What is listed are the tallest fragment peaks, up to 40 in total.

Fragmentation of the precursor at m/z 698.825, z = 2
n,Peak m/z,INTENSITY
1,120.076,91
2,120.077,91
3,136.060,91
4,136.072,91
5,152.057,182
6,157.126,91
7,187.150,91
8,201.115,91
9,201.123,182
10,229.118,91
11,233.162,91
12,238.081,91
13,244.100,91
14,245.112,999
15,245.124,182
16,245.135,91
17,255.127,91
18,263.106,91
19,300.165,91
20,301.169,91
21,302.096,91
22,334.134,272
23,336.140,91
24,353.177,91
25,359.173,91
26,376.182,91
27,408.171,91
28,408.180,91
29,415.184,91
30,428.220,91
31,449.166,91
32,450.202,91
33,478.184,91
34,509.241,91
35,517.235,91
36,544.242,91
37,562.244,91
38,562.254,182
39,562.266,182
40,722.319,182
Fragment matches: y2 245.112, y3 408.180, b2 229.118, b3 376.182, b5 562.254, b5-H2O 544.242, a2 201.123
Rank 1: DLFDAIAAGDYPE
Confidence: 75%
Other possibilities: nothing close
Observed mass: 1395.635 Da

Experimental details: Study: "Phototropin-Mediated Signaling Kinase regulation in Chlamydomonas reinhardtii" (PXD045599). The biological material was derived from Chlamydomonas reinhardtii. Cell lysis, methanol-chloroform precipitation, trypsin digestion, C18 cleanup, Fe-IMAC phosphopeptide enrichment, nanoUPLC C18 separation, TripleTOF 5600, label-free. Digested with trypsin. Mass spectrometer: TripleTOF 5600.